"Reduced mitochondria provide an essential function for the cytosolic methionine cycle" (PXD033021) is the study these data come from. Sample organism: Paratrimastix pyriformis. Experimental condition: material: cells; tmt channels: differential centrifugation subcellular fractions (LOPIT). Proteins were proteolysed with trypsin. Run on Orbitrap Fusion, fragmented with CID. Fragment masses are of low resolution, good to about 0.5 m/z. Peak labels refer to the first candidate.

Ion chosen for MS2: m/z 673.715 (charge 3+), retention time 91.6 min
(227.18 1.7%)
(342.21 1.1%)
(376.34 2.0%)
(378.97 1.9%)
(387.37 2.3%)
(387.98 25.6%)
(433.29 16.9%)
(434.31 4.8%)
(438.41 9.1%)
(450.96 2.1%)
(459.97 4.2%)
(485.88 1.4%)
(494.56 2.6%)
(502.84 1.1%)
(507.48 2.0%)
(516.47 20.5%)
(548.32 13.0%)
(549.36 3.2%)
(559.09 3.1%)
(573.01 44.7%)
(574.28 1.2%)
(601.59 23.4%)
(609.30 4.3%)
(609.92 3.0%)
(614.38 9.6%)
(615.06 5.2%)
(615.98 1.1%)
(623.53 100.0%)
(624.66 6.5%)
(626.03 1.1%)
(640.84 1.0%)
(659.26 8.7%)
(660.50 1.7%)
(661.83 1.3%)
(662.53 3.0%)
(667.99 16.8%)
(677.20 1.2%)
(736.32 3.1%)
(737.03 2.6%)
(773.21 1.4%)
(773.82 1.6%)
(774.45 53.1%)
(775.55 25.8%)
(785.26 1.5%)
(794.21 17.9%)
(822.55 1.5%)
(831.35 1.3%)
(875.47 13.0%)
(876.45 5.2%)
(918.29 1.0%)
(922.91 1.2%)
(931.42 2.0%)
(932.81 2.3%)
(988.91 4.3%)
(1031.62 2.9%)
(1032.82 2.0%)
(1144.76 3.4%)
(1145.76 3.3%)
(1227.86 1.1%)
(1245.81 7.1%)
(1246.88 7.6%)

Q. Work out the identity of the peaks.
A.
376.34	y1
387.98	y5++
433.29	y2
434.31	y2 iso1
438.41	y6++
459.97	b6++
516.47	b7++ or a3
548.32	y3
549.36	y3 iso1
573.01	b8++
601.59	y9++
614.38	b4-NH3 or b9-H2O++
623.53	b9++
667.99	precursor-H2O+++
736.32	b11++
774.45	y5
775.55	y5 iso1
794.21	b12++
875.47	y6
876.45	y6 iso1
1031.62	b7
1032.82	b7 iso1
1144.76	b8
1245.81	b9

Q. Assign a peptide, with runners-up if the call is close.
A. [TMT6plex]-RGTSWTLLTPEDGK[TMT6plex], confident

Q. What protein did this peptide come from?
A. RNA helicase (PAPYR_3459, A0ABQ8UQV3), residues 508 to 521.

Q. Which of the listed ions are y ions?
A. y1, y2, y3, y5, y6 and y9.